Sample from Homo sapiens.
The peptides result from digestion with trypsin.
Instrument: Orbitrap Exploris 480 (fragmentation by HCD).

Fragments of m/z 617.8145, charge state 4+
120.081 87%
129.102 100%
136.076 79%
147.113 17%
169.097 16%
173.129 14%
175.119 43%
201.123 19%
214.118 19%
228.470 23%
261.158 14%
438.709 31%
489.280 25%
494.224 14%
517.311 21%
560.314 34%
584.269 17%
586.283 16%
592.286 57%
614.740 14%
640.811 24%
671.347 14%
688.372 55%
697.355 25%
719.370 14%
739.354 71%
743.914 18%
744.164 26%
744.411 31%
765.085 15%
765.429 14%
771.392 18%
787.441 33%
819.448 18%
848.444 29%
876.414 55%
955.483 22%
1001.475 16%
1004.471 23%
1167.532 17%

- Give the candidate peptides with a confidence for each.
  * VNEKDVDKFLLYQHFSCNIR (very strong, 99%)

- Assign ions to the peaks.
  120.081 (F immonium) | 136.076 (Y immonium) | 739.354 (y6) | 592.286 (y5) | 876.414 (y7) | 175.119 (y1) | 438.709 (y7²⁺) | 697.355 (y11²⁺) | 640.811 (y10²⁺) | 1004.471 (y8) | 214.118 (b2) | 584.269 (y9²⁺) | 1167.532 (y9) | 586.283 (b5) | 494.224 (y8-NH3²⁺) | 261.158 (internal FL)

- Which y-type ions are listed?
  y1, y5, y6, y7, y8, y9, y10 and y11.